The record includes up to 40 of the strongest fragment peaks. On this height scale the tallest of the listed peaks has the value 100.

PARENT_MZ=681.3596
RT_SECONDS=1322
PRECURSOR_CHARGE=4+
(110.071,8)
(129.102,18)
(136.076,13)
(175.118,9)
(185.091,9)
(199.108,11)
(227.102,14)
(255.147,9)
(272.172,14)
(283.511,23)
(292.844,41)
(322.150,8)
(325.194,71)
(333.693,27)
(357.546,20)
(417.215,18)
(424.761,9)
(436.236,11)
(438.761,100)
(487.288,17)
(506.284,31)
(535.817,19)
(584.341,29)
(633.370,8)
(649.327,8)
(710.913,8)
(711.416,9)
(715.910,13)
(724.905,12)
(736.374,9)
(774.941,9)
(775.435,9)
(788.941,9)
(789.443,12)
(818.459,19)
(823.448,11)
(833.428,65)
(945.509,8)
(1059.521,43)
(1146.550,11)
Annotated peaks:
175.118	y1
272.172	y2
506.284	y4
736.374	y6
833.428	y7
417.215	y7++
1059.521	y9
1146.550	y10
333.693	b6++
255.147	b7+++
438.761	b8++
292.844	b8+++
487.288	b9++
325.194	b9+++
535.817	b10++
357.546	b10+++
584.341	b11++
724.905	b14++
788.941	b15++
945.509	b18++
715.910	b14-H2O++
823.448	b16-H2O++
185.091	int. PS
199.108	int. PT
227.102	int. PE
110.071	H immonium
789.443	b15++ isotope
Candidates:
  RRPGAQPLPPPPPSQSPEPTEPHPR [near certain]
Modified residues: none
Mass error: -0.2 ppm
Precursor neutral mass: 2721.409 Da

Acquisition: The spectra were recorded with HCD fragmentation. Material: synthetic peptides.